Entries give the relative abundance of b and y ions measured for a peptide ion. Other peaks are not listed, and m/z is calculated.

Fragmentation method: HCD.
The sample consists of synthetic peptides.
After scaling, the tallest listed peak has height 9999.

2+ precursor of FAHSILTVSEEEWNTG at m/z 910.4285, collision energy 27
```text
m/z 177.09 (1863) (y2+)
m/z 291.13 (2176) (y3+)
m/z 356.17 (3171) (b3+)
m/z 443.20 (1474) (b4+)
m/z 477.21 (1930) (y4+)
m/z 556.29 (2218) (b5+)
m/z 669.37 (4170) (b6+)
m/z 672.33 (1830) (b12++)
m/z 770.42 (2230) (b7+)
m/z 869.49 (6166) (b8+)
m/z 956.52 (2185) (b9+)
m/z 1214.61 (4355) (b11+)
m/z 1343.65 (9999) (b12+)
m/z 1529.73 (3957) (b13+)
```

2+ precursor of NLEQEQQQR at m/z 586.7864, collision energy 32
```text
m/z 175.12 (3535) (y1+)
m/z 228.13 (5410) (b2+)
m/z 303.18 (2590) (y2+)
m/z 357.18 (2329) (b3+)
m/z 559.29 (2389) (y4+)
m/z 688.34 (4980) (y5+)
m/z 816.40 (8920) (y6+)
m/z 945.44 (9999) (y7+)
```

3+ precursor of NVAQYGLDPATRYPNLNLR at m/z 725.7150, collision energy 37
```text
m/z 175.12 (713) (y1+)
m/z 214.12 (1597) (b2+)
m/z 285.16 (537) (b3+)
m/z 288.20 (147) (y2+)
m/z 402.25 (106) (y3+)
m/z 413.21 (99) (b4+)
m/z 515.33 (41) (y4+)
m/z 523.30 (68) (y8++)
m/z 573.82 (60) (y9++)
m/z 609.34 (81) (y10++)
m/z 657.87 (9999) (y11++)
m/z 715.38 (142) (y12++)
m/z 726.43 (1222) (y6+)
m/z 771.92 (91) (y13++)
m/z 800.43 (914) (y14++)
m/z 881.97 (935) (y15++)
m/z 889.49 (448) (y7+)
m/z 945.99 (393) (y16++)
m/z 981.51 (923) (y17++)
```

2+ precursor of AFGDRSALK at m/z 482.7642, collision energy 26
```text
m/z 147.11 (6869) (y1+)
m/z 219.11 (2369) (b2+)
m/z 260.20 (1481) (y2+)
m/z 276.13 (311) (b3+)
m/z 287.69 (324) (y5++)
m/z 331.23 (157) (y3+)
m/z 345.20 (38) (y6++)
m/z 353.17 (336) (b7++)
m/z 373.71 (1420) (y7++)
m/z 391.16 (577) (b4+)
m/z 409.71 (144) (b8++)
m/z 418.27 (276) (y4+)
m/z 447.25 (5966) (y8++)
m/z 547.26 (371) (b5+)
m/z 574.37 (1362) (y5+)
m/z 634.29 (404) (b6+)
m/z 689.39 (428) (y6+)
m/z 705.33 (4345) (b7+)
m/z 746.42 (9091) (y7+)
m/z 818.42 (9999) (b8+)
m/z 893.48 (793) (y8+)
```

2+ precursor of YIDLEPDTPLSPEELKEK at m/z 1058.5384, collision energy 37
```text
m/z 147.11 (222) (y1+)
m/z 276.16 (713) (y2+)
m/z 277.15 (2983) (b2+)
m/z 392.18 (9999) (b3+)
m/z 404.25 (970) (y3+)
m/z 505.27 (460) (b4+)
m/z 517.33 (1010) (y4+)
m/z 585.32 (350) (y10++)
m/z 634.31 (163) (b5+)
m/z 646.38 (798) (y5+)
m/z 741.89 (85) (y13++)
m/z 775.42 (203) (y6+)
m/z 872.47 (3491) (y7+)
m/z 959.50 (1554) (y8+)
m/z 1072.59 (226) (y9+)
m/z 1169.64 (2031) (y10+)
m/z 1270.69 (897) (y11+)
m/z 1385.72 (212) (y12+)
m/z 1482.77 (1838) (y13+)
```

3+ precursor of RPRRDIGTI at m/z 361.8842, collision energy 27
```text
m/z 132.10 (9999) (y1+)
m/z 205.63 (325) (b3++)
m/z 233.15 (4391) (y2+)
m/z 254.16 (978) (b2+)
m/z 283.69 (3260) (b4++)
m/z 290.17 (1543) (y3+)
m/z 341.20 (6986) (b5++)
m/z 397.74 (799) (b6++)
m/z 403.26 (951) (y4+)
m/z 410.26 (1704) (b3+)
m/z 415.75 (294) (y7++)
m/z 426.25 (3954) (b7++)
m/z 464.27 (2908) (y8++)
m/z 476.78 (2407) (b8++)
m/z 674.38 (262) (y6+)
```

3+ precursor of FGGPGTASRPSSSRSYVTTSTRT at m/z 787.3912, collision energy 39
```text
m/z 120.07 (1127) (y1+)
m/z 205.10 (7621) (b2+)
m/z 262.12 (3413) (b3+)
m/z 276.17 (1435) (y2+)
m/z 464.25 (2300) (y4+)
m/z 565.29 (3942) (y5+)
m/z 666.34 (5742) (y6+)
m/z 673.33 (1623) (b14++)
m/z 673.34 (1623) (y12++)
m/z 716.85 (1244) (b15++)
m/z 765.38 (9999) (y14++)
m/z 831.41 (2223) (b9+)
m/z 847.92 (1266) (b17++)
m/z 898.44 (1461) (b18++)
m/z 928.46 (2252) (b10+)
m/z 928.47 (2252) (y8+)
m/z 948.96 (1258) (b19++)
m/z 1015.50 (3598) (b11+)
m/z 1015.51 (3598) (y9+)
m/z 1043.00 (2095) (b21++)
```

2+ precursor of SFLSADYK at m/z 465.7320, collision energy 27
```text
m/z 147.11 (985) (y1+)
m/z 235.11 (4689) (b2+)
m/z 310.18 (2505) (y2+)
m/z 348.19 (523) (b3+)
m/z 348.68 (226) (y6++)
m/z 422.22 (250) (y7++)
m/z 425.20 (520) (y3+)
m/z 435.22 (259) (b4+)
m/z 496.24 (882) (y4+)
m/z 583.27 (5297) (y5+)
m/z 696.36 (9999) (y6+)
m/z 843.42 (268) (y7+)
```

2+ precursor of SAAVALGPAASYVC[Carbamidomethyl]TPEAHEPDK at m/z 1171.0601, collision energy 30
```text
m/z 159.08 (1133) (b2+)
m/z 230.11 (6542) (b3+)
m/z 329.18 (5956) (b4+)
m/z 359.19 (6782) (y3+)
m/z 400.22 (9999) (b5+)
m/z 625.29 (1433) (y5+)
m/z 696.33 (1410) (y6+)
m/z 886.40 (4323) (y16++)
m/z 914.91 (3791) (y17++)
m/z 922.43 (6899) (y8+)
m/z 1006.97 (1182) (y19++)
m/z 1183.50 (3452) (y10+)
m/z 1282.57 (1914) (y11+)
m/z 1445.64 (1394) (y12+)
m/z 1532.67 (4414) (y13+)
m/z 1771.80 (4343) (y16+)
m/z 1828.82 (3532) (y17+)
```

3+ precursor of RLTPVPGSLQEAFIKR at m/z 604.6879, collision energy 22
```text
m/z 175.12 (1932) (y1+)
m/z 234.65 (767) (b4++)
m/z 317.71 (1376) (y5++)
m/z 371.24 (511) (b3+)
m/z 382.23 (568) (y6++)
m/z 416.30 (904) (y3+)
m/z 446.26 (1123) (y7++)
m/z 461.28 (731) (b9++)
m/z 502.80 (787) (y8++)
m/z 525.31 (939) (b10++)
m/z 546.31 (1271) (y9++)
m/z 563.37 (2199) (y4+)
m/z 567.36 (9999) (b5+)
m/z 589.83 (2622) (b11++)
m/z 623.35 (8188) (y11++)
m/z 625.35 (2844) (b12++)
m/z 634.40 (3037) (y5+)
m/z 721.44 (851) (b7+)
m/z 763.45 (4419) (y6+)
m/z 808.47 (2839) (b8+)
m/z 828.48 (762) (y15++)
m/z 891.50 (3901) (y7+)
m/z 921.55 (1849) (b9+)
m/z 1178.65 (535) (b11+)
```